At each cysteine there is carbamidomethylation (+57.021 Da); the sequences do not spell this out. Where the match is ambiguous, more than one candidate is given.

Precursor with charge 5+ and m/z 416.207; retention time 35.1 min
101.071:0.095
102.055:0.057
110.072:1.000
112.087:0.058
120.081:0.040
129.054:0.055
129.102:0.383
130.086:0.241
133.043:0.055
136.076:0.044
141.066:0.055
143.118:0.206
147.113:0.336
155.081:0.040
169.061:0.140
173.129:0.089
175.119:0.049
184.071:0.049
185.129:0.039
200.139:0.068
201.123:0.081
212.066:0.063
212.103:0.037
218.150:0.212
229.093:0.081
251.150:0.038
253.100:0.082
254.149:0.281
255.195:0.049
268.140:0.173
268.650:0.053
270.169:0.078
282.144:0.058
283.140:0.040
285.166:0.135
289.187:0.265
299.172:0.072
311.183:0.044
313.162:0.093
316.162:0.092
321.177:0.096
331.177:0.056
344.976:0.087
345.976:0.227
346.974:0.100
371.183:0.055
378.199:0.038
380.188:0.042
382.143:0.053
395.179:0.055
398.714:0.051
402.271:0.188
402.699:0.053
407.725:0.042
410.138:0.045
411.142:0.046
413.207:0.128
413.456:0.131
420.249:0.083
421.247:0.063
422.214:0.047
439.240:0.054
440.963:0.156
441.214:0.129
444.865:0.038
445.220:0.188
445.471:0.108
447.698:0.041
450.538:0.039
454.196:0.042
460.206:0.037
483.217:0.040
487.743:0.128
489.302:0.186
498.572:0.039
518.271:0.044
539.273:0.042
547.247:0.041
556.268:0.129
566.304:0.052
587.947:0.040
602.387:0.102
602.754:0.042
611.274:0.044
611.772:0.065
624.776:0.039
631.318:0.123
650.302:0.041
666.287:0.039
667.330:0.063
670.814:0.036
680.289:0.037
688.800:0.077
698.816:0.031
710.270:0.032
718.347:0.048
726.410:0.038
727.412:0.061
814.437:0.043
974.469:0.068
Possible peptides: {"EGIQRPGPMHCSSTHIAAK": "99%"}
Molecular formula: C86H141N29O27S2
Intensity explained: 44%
Bond coverage: 11 of 18
From protein: Nuclear pore membrane glycoprotein 210-like (NUP210L, Q5VU65)
Protein's organism: Homo sapiens
Observed mass: 2075.999 Da
Order taken from the database: E1-R5, G7-M9, S13-T14
Peak labels: 110.07 H immonium | 129.10 y1-H2O | 147.11 y1 | 289.19 y3 | 130.09 y1-NH3 | 218.15 y2 | 402.27 y4 | 169.06 b2-H2O | 556.27 y10++ | 487.74 y9++ | 101.07 Q immonium | 201.12 y2-NH3 | 270.17 y5++ | 299.17 int GIQ | 200.14 y2-H2O | 974.47 y9 | 727.41 y7 | 282.14 b3-H2O | 112.09 R-NH3 immonium | 102.06 a1 | 133.04 C(cam) immonium | 371.18 y10+++ | 439.24 int QRPG | 566.30 b5-H2O | 398.71 y8-H2O++ | 311.18 int RPG | 814.44 y8 | 407.73 y8++ | 498.57 y14+++ | 698.82 y13++

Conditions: Species sampled: Homo sapiens. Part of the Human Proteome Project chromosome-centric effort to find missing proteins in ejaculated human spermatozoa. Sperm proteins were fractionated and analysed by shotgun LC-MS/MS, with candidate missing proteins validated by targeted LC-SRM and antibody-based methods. Conditions of this sample: material: ejaculated spermatozoa. Proteolysis: trypsin. Tandem mass spectra were obtained by HCD.